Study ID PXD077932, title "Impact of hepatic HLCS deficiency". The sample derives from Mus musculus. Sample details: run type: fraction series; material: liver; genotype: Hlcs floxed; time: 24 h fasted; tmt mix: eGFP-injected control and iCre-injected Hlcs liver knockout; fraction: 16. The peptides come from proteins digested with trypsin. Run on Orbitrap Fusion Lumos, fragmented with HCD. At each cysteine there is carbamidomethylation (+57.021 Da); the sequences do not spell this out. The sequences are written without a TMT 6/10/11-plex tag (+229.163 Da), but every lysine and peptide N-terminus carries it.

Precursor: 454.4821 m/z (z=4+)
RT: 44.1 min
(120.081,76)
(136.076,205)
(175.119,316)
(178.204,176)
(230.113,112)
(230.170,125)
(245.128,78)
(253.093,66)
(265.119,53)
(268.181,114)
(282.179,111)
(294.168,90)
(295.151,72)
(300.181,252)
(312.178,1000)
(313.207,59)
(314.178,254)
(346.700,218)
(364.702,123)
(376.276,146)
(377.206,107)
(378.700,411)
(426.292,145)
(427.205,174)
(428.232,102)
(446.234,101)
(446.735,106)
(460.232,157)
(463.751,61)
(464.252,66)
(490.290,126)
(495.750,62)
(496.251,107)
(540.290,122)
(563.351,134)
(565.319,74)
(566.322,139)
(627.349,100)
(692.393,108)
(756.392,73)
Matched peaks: 175.119 y1 +R, 312.178 y2 +H, 427.205 y3 +D, 540.290 y4 +L, 377.206 b1 +M[+15.9949], 490.290 b2 +L, 627.349 b3 +H, 314.178 b3^2, 756.392 b4 +E, 378.700 b4^2, 460.232 b5^2 +Y, 495.750 b6^2 +A, 294.168 y2-H2O, 295.151 y2-NH3, 426.292 b2-CH4SO, 563.351 b3-CH4SO, 692.393 b4-CH4SO, 253.093 DH internal, 136.076 immonium Y, 230.170 intact tag
First choice: M[+15.9949]LHEYAN[+0.9840]GLLDHR (90%)
Molecular formula: C76[13C]4H124N21[15N]O24S
Calculated mass: 1813.8984 Da
Matched intensity: 63%
Cleavages seen: 10 of 12
Measured neutral mass: 1813.899 Da
Residues whose order the peaks leave open: N7-L9